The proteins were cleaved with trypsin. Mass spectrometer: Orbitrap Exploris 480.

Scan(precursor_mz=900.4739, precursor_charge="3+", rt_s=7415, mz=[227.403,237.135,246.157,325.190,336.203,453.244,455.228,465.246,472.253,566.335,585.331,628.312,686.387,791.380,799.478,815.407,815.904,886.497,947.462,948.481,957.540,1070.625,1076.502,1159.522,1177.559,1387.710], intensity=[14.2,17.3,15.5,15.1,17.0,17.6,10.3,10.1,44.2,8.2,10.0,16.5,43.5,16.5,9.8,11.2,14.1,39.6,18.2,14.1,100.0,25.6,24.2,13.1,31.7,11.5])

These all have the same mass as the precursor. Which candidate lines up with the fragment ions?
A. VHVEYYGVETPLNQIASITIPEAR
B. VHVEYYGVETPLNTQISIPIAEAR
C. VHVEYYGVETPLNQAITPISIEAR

Answer: A

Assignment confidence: 99%
Fragment annotation: 237.135 (b2), 246.157 (y2), 325.190 (int. PLN), 336.203 (b3), 453.244 (int. PLNQ), 455.228 (y4-NH3), 465.246 (b4), 472.253 (y4), 566.335 (int. PLNQI), 585.331 (y5), 628.312 (b5), 686.387 (y6), 791.380 (b6), 799.478 (y7), 815.407 (b14²⁺), 815.904 (b14²⁺ M+1), 886.497 (y8), 947.462 (b8), 957.540 (y9), 1070.625 (y10), 1076.502 (b9), 1159.522 (b10-H2O), 1177.559 (b10), 1387.710 (b12)